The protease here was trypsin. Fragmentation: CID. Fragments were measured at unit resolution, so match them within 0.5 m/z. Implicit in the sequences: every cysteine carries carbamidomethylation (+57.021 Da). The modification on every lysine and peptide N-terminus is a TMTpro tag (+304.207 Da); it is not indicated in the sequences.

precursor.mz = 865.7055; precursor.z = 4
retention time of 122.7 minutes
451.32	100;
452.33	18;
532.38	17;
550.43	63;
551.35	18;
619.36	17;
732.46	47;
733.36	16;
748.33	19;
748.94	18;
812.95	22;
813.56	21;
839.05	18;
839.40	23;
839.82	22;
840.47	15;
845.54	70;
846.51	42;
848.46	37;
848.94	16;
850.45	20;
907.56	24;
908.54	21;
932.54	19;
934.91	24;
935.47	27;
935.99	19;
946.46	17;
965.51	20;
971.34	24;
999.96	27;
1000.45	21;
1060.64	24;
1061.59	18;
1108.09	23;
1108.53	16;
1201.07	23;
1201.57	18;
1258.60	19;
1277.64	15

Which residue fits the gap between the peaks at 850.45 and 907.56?
A difference of 57.11 is observed; it matches glycine (G), residue mass 57.02.

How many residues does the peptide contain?
A total of 29 residues.

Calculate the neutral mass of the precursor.
3458.793 Da, where the mass equals 4 times (m/z − 1.00728).

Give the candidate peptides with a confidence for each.
GGLSLLSQGESEESSAQGSALFLGGNEVK
Estimated probability: 0.99

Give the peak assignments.
451.32 = y1, 550.43 = y2, 850.45 = y5, 907.56 = y6, 848.46 = y14^2+, 935.47 = y16^2+, 999.96 = y17^2+, 1201.07 = y21^2+, 532.38 = b3, 619.36 = b4, 732.46 = b5, 845.54 = b6, 932.54 = b7, 1060.64 = b8, 1277.64 = b23^2+, 839.05 = y14-18^2+, 452.33 = y1 isotope, 551.35 = y2 isotope, 733.36 = b5 isotope, 846.51 = b6 isotope, 1061.59 = b8 isotope

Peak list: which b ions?
b3, b4, b5, b6, b7, b8 and b23.

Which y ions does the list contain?
y1, y2, y5, y6, y14, y16, y17 and y21.

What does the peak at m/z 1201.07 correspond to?
Assignment for m/z 1201.07: y21^2+, i.e. the last 21 residues (GESEESSAQGSALFLGGNEVK), charge 2+.